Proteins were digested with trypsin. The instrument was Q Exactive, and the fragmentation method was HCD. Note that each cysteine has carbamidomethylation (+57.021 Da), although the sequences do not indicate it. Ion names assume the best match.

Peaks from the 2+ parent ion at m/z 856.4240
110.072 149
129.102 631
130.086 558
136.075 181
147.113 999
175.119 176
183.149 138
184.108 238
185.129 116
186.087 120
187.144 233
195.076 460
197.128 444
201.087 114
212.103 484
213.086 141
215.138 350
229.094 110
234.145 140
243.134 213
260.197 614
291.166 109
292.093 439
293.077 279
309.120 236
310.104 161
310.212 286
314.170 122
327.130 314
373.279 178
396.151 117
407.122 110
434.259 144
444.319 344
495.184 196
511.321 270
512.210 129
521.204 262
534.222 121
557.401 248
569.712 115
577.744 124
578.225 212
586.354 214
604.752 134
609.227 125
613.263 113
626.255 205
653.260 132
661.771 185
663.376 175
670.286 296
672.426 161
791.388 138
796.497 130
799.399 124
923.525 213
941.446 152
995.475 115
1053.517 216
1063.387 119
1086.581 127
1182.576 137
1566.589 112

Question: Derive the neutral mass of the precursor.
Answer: 1710.833 Da, where the mass equals 2 times (m/z − 1.00728).

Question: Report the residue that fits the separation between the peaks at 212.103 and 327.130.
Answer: The match is aspartate (D): gap 115.027, residue mass 115.027.

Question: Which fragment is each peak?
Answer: 147.113 = y1, 129.102 = y1-H2O, 260.197 = y2, 130.086 = y1-NH3, 212.103 = b2, 195.076 = b2-NH3, 444.319 = y4, 327.130 = b3, 670.286 = b12²⁺, 557.401 = y5, 184.108 = a2, 309.120 = b3-H2O, 923.525 = y8, 578.225 = b10²⁺, 626.255 = b6, 495.184 = b5-NH3, 661.771 = b12-NH3²⁺, 136.075 = imm. Y, 373.279 = y3, 672.426 = y6, 310.104 = b3-NH3, 110.072 = imm. H, 213.086 = PD internal, 512.210 = b5, 1086.581 = y9, 609.227 = b6-NH3, 799.399 = y14²⁺, 186.087 = NA internal, 185.129 = IA internal, 569.712 = b10-NH3²⁺

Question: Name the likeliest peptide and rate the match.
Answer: NPDNANYNHDIALIK, 99%

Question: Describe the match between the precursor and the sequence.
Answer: The computed m/z is 856.4236; the error is therefore +0.5 ppm.

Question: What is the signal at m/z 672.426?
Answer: The identity of the m/z 672.426 peak is y6: the last 6 residues (DIALIK), charge 1+.